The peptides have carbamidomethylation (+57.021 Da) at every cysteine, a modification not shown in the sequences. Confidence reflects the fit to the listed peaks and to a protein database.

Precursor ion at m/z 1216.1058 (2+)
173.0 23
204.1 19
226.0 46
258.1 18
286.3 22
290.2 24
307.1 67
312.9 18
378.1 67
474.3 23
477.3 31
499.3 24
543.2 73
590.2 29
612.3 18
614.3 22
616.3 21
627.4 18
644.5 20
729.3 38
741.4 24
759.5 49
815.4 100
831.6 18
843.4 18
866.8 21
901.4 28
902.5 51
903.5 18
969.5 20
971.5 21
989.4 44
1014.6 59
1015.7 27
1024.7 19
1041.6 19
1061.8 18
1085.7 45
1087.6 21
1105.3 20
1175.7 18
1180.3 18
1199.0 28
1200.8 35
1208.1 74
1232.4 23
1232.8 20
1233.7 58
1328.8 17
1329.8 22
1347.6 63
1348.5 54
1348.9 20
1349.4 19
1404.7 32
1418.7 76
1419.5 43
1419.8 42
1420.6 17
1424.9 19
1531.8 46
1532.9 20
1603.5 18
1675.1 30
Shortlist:
* TAIKETDAAIANGADSSPQLVACK, probability 0.90
Formula: C101H171N29O38S
Theoretical neutral mass: 2430.2061 Da
Precursor mass error: -3.7 ppm
Bond coverage: 17 of 23
Measured neutral mass: 2430.197 Da
Residues whose order the peaks leave open: T1-A2, K4-E5, A14-D15, P18-Q19, C23-K24
Peak identities:
y7	815.4
b5	543.2
y3	378.1
y2	307.1
b10	1014.6
y8	902.5
b7	759.5
b11	1085.7
y9	989.4
y4	477.3
y5	590.2
b9	901.4
b10 iso1	1015.7
b7-H2O	741.4
y2-NH3	290.2
b2	173.0
y12	1232.4
b3	286.3
a6	616.3
y9-H2O	971.5
y10-NH3	1087.6
b6	644.5
a3	258.1
b6-NH3	627.4
y8 iso1	903.5
y11	1175.7

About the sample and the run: Sample: Arabidopsis thaliana. The digest was prepared with trypsin. The data come from Orbitrap Fusion. Fragment tolerance: 0.5 m/z.